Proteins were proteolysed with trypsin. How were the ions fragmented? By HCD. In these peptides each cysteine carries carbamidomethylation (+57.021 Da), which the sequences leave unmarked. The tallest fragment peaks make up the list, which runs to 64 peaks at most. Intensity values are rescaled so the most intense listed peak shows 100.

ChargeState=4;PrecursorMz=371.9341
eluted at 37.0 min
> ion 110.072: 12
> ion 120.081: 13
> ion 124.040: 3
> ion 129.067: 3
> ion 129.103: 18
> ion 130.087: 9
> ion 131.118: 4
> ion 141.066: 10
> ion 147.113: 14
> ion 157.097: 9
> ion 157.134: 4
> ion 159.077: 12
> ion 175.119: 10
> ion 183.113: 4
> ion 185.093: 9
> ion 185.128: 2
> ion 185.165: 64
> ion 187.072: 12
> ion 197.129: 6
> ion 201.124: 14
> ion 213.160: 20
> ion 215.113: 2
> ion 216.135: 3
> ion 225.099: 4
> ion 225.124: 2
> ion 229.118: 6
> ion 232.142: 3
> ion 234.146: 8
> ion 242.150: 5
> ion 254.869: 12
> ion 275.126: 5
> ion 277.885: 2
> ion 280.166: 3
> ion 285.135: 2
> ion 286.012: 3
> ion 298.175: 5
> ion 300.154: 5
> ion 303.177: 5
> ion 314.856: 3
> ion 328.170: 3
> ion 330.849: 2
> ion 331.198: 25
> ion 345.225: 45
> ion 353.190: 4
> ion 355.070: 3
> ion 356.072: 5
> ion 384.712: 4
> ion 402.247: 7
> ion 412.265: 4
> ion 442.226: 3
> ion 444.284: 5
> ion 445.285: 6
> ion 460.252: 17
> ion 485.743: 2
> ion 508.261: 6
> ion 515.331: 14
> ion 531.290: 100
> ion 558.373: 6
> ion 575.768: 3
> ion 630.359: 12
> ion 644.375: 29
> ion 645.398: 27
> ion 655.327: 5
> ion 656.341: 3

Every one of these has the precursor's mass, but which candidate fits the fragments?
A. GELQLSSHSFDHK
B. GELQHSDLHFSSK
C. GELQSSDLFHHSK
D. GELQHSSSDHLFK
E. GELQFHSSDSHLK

C fits best.

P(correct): 99%
Assignments: y1+ 147.113; y2+ 234.146; y4+ 508.261; y5+ 655.327; y5++ 328.170; y6++ 384.712; y7++ 442.226; y8++ 485.743; b2+ 187.072; b3+ 300.154; y1-H2O+ 129.103; y1-NH3+ 130.087; y2-H2O+ 216.135; y3-H2O+ 353.190; a2+ 159.077; H immonium 110.072; F immonium 120.081